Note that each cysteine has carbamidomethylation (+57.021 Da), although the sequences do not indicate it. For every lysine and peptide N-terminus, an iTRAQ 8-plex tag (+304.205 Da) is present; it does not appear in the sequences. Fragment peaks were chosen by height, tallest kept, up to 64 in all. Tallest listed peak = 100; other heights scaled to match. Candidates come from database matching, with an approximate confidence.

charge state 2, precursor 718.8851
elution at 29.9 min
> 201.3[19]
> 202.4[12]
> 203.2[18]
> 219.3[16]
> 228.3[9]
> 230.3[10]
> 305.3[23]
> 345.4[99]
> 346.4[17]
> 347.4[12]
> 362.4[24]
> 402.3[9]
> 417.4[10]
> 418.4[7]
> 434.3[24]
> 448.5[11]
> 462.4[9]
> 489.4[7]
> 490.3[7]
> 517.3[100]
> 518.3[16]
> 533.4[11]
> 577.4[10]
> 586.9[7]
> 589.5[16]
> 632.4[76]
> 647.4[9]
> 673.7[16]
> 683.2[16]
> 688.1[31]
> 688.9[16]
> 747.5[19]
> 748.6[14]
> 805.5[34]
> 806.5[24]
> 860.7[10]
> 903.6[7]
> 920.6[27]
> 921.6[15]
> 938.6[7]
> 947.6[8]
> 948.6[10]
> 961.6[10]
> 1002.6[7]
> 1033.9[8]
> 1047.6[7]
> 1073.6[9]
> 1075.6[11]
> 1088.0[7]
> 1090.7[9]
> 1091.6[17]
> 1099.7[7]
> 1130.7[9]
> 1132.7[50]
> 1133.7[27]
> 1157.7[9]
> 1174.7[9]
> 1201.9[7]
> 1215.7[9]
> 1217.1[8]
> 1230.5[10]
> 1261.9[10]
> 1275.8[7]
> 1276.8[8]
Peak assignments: 517.3 is y4, 632.4 is y5 +D, 747.5 is y6 +D, 947.6 is y8 +SL, 1075.6 is y9 +Q, 362.4 is b1 +G, 577.4 is b3 +QS, 805.5 is b5 +LD, 920.6 is b6 +D, 903.6 is b6-NH3, 462.4 is a2, 518.3 is y4 isotope, 921.6 is b6 isotope
Sequence: GQSLDDLQTR
Certainty: high
Modified residues: only the fixed ones
Molecular formula: C52[13C]7H101N18[15N]O22
Monoisotopic mass: 1435.7574 Da
Bonds covered: 6 of 9
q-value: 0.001
Protein match: Golgin A3 (Golga3, D3ZLD5)
Location: 733-742
Residues the ladder does not order: L7-R10

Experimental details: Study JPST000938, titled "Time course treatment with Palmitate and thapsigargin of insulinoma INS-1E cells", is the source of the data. Origin (species): Rattus rattus. Recorded for this sample: material: INS-1E insulinoma cells; strain: INS-1E. Digest: trypsin. Peptides were fragmented with CID and the spectra were recorded on LTQ Orbitrap Velos. Fragment m/z values are accurate only to about 0.5.